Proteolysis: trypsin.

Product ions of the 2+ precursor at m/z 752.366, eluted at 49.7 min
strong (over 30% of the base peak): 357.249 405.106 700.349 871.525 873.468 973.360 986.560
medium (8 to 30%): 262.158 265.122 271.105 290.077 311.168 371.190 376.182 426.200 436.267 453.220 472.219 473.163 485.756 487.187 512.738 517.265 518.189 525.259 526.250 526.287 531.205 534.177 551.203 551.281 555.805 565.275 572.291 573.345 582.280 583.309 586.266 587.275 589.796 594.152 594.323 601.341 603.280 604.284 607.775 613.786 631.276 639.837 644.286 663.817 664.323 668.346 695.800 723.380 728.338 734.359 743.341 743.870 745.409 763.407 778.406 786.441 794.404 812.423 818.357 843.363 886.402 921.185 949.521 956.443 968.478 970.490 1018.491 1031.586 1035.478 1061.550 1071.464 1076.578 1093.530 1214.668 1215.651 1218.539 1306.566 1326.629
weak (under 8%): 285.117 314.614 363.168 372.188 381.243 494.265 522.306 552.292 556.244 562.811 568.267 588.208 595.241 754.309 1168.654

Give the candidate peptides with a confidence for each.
{"C[Carbamidomethyl]EDLLSSVDQPLK": "99%"}

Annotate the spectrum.
290.077 -> b2, 357.249 -> y3, 405.106 -> b3, 518.189 -> b4, 583.309 -> y5-NH3, 603.280 -> a5, 631.276 -> b5, 743.870 -> p-NH3++, 786.441 -> y7, 873.468 -> y8, 886.402 -> b8-H2O, 986.560 -> y9, 1214.668 -> y11